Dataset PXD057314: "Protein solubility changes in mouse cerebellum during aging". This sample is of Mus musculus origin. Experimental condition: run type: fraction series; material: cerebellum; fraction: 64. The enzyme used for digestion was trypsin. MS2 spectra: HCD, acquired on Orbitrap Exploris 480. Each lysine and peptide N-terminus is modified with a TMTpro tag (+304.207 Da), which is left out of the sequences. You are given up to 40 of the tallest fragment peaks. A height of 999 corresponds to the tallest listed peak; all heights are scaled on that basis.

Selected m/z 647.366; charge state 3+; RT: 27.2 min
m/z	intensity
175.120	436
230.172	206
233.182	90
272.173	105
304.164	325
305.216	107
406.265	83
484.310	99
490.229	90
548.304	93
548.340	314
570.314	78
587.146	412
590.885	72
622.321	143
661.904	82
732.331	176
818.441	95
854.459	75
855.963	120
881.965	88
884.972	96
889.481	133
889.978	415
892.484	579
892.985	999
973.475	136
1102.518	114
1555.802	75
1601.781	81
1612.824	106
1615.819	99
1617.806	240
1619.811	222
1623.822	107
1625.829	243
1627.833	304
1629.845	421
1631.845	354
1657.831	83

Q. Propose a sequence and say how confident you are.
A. TKEQINQGEER
Est. probability: 99%
Alternative assignments: n/a

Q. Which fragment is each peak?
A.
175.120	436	y1
230.172	206	unassigned
233.182	90	unassigned
272.173	105	unassigned
304.164	325	y2
305.216	107	whole tag
406.265	83	b1
484.310	99	b3++
490.229	90	y4
548.304	93	unassigned
548.340	314	b4++
570.314	78	unassigned
587.146	412	unassigned
590.885	72	unassigned
622.321	143	unassigned
661.904	82	b6++
732.331	176	y6
818.441	95	unassigned
854.459	75	unassigned
855.963	120	unassigned
881.965	88	unassigned
884.972	96	unassigned
889.481	133	unassigned
889.978	415	unassigned
892.484	579	unassigned
892.985	999	unassigned
973.475	136	y8
1102.518	114	y9
1555.802	75	unassigned
1601.781	81	unassigned
1612.824	106	unassigned
1615.819	99	unassigned
1617.806	240	unassigned
1619.811	222	unassigned
1623.822	107	unassigned
1625.829	243	unassigned
1627.833	304	unassigned
1629.845	421	unassigned
1631.845	354	unassigned
1657.831	83	unassigned

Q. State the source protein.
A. Structural maintenance of chromosomes protein 6 (Smc6, Q924W5), residues 239 to 249.

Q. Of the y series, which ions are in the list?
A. y1, y2, y4, y6, y8 and y9.

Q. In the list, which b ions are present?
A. b1, b3, b4 and b6.